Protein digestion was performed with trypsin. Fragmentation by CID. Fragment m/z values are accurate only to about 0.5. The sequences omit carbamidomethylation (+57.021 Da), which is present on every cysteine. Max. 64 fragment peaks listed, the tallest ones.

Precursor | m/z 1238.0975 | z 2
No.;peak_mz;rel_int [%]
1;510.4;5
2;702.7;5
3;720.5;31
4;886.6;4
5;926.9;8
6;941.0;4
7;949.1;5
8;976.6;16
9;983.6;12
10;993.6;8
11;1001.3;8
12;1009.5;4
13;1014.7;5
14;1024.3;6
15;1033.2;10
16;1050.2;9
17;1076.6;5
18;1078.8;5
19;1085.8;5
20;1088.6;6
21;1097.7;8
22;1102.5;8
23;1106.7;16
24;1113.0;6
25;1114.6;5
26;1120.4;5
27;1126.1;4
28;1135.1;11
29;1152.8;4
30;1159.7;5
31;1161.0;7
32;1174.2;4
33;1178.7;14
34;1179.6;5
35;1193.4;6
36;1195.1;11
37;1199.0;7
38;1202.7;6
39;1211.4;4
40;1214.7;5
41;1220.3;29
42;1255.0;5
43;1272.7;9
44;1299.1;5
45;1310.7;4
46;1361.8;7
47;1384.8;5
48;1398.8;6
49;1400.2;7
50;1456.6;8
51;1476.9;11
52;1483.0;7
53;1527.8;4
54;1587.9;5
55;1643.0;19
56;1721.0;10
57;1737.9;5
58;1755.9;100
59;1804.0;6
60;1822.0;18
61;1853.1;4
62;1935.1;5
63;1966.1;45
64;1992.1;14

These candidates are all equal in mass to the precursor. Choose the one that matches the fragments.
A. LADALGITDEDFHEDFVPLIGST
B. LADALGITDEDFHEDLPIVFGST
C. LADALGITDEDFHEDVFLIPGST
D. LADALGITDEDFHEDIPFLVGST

B; LADALGITDEDFHEDLPIVFGST.

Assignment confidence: high, 99%
Fragment ions:
510.4 y5
720.5 y7
983.6 b18²⁺
1033.2 b19²⁺
1088.6 y20²⁺
1106.7 b20²⁺
1114.6 b11
1135.1 b21²⁺
1178.7 b22²⁺
1214.7 y11
1361.8 y12
1398.8 b13
1476.9 y13
1527.8 b14
1587.9 y14-H2O
1643.0 b15
1721.0 y15
1737.9 b16-H2O
1755.9 b16
1804.0 y16-H2O
1822.0 y16
1853.1 b17
1935.1 y17
1966.1 b18
1992.1 y18